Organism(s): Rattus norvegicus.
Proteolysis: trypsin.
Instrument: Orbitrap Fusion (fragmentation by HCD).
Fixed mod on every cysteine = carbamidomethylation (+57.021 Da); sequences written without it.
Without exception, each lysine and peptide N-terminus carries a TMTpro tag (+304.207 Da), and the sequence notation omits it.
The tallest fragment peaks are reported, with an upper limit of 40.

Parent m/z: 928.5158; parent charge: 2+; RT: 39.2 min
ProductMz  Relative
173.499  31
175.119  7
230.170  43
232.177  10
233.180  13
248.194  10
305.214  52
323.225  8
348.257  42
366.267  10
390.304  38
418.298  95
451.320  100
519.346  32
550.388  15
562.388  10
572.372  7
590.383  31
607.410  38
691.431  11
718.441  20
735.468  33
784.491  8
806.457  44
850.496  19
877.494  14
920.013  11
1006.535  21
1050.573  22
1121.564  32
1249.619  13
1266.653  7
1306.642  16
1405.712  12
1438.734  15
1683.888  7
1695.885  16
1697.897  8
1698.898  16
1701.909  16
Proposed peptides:
#1 ITATDAEDQGVK [firm]
Mods: only the fixed ones
Molecular formula: C67[13C]14H136N16[15N]4O28
Error: -0.7 ppm
Matched intensity: 73%
Backbone bonds with an ion: 11 of 11
Measured neutral mass: 1855.017 Da
Explained peaks: y(1) at 451.320, b(1) at 418.298, cleaved tag at 305.214, b(5) at 806.457, a(1) at 390.304, y(3) at 607.410, y(4) at 735.468, b(8) at 1121.564, b(2) at 519.346, b(3) at 590.383, y(7) at 1050.573, b(7) at 1006.535, y(4)-NH3 at 718.441, y(5) at 850.496, b(10) at 1306.642, y(2) at 550.388, y(11) at 1438.734, b(6) at 877.494, b(9) at 1249.619, b(11) at 1405.712, b(4) at 691.431, a(3) at 562.388, y(9) at 1266.653, b(3)-H2O at 572.372